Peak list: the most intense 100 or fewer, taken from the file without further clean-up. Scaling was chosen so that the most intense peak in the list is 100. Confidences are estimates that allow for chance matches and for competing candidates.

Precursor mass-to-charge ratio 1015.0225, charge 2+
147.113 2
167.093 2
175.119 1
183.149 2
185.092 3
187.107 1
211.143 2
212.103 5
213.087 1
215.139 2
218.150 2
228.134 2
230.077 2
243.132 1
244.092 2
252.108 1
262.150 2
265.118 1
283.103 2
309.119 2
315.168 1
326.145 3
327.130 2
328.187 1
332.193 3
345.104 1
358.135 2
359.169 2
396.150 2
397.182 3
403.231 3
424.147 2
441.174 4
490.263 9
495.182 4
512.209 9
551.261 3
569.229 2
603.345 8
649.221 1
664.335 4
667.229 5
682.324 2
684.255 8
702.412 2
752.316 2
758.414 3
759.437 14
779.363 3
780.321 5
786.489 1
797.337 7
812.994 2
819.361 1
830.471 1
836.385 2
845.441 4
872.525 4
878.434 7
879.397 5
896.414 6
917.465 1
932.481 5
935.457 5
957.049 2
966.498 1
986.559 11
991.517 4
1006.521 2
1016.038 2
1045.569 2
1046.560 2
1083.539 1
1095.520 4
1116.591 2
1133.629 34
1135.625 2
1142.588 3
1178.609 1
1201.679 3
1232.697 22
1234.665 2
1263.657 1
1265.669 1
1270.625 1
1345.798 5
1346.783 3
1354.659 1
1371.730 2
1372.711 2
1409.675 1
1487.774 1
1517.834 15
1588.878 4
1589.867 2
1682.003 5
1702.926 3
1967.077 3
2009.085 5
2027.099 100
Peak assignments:
y11: 1133.629
y12: 1232.697
y14: 1517.834
y8: 759.437
y10: 986.559
b5: 512.209
y5: 490.263
b6: 684.255
y6: 603.345
b7: 797.337
b8: 896.414
b6-NH3: 667.229
b8-NH3: 879.397
internal PN: 212.103
b7-NH3: 780.321
y13: 1345.798
b4: 441.174
b5-NH3: 495.182
y15: 1588.878
y9: 872.525
y16: 1702.926
y4: 403.231
y3: 332.193
a2: 185.092
internal PNN: 326.145
internal PNNA: 397.182
b3: 327.130
y11-NH3: 1116.591
b3-H2O: 309.119
y7: 702.412
b4-NH3: 424.147
internal AD[+57.0215]: 244.092
y2: 218.150
internal PNNAD[+57.0215]: 569.229
internal NL: 228.134
y1: 147.113
p-NH3++: 1006.521
internal NAD[+57.0215]: 358.135
b2: 213.087
b13-NH3: 1409.675
b11: 1270.625
y3-NH3: 315.168
Likeliest peptide: DPNNAD[+57.0215]LVFNLGVLSANAK
Match probability: 90%
Other candidates: none close
Mods: carbamidomethylation on D6; Error: +1.4 ppm; Intensity explained: 49%; Protein's organism: Flavobacterium johnsoniae; Residues whose order the peaks leave open: D1-P2

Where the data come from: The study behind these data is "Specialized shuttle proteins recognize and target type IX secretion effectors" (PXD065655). In terms of species, the sample is from Flavobacterium johnsoniae. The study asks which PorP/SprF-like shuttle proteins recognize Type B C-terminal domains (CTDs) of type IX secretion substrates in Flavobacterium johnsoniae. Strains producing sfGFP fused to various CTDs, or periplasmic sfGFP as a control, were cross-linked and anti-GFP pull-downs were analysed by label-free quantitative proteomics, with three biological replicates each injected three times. Recorded for this sample: strain: CJ1827 (streptomycin-resistant derivative of ATCC 17061); material: cell lysate; medium: Casitone Yeast Extract (CYE); extract: anti-GFP co-immunoprecipitation after DSSO cross-linking. Proteins were proteolysed with trypsin. Instrument used: Q Exactive Plus. Fragment peaks have been charge-reduced to 1+ wherever their charge could be determined.